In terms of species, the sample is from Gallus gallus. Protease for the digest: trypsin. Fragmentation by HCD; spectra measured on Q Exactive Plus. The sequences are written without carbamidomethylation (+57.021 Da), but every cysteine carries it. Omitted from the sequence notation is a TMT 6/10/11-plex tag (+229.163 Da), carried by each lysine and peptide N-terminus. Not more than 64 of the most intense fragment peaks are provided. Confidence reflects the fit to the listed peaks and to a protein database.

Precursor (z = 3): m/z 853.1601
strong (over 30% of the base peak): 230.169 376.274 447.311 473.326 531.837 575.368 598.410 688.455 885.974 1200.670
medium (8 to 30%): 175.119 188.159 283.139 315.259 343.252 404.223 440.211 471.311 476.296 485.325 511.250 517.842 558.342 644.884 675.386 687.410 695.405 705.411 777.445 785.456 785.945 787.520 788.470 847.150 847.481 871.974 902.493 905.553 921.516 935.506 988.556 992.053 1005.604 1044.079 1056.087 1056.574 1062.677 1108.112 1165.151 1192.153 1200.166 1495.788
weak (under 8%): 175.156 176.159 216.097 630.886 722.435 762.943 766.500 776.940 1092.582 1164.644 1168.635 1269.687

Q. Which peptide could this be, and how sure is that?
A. IQSFKPETYW(+31.99)VLQAK 90%

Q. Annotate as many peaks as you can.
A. 230.169 is intact tag; 376.274 is y(1); 531.837 is b(5) 2+; 885.974 is b(10) 2+; 447.311 is y(2); 575.368 is y(3); 688.455 is y(4); 343.252 is b(1); 935.506 is b(11) 2+; 644.884 is b(7) 2+; 847.481 is precursor-NH3 3+; 315.259 is a(1); 1495.788 is y(10); 471.311 is b(2); 988.556 is y(6)-NH3; 787.520 is y(5); 992.053 is b(12) 2+; 558.342 is b(3); 695.405 is b(8) 2+; 847.150 is precursor-H2O 3+; 1108.112 is y(14) 2+; 705.411 is b(4); 1056.087 is b(13) 2+; 1044.079 is y(13) 2+; 777.445 is b(9) 2+ isotope; 776.940 is b(9) 2+; 216.097 is int(QS); 1269.687 is y(8)

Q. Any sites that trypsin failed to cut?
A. No missed cleavages.

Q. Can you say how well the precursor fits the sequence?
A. Error +0.9 ppm vs. calculated m/z 853.1593.

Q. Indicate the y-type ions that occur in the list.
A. y1, y2, y3, y4, y5, y8, y10, y13 and y14.

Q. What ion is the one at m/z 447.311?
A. For m/z 447.311, the assignment is y(2): the last 2 residues (AK), charge 1+.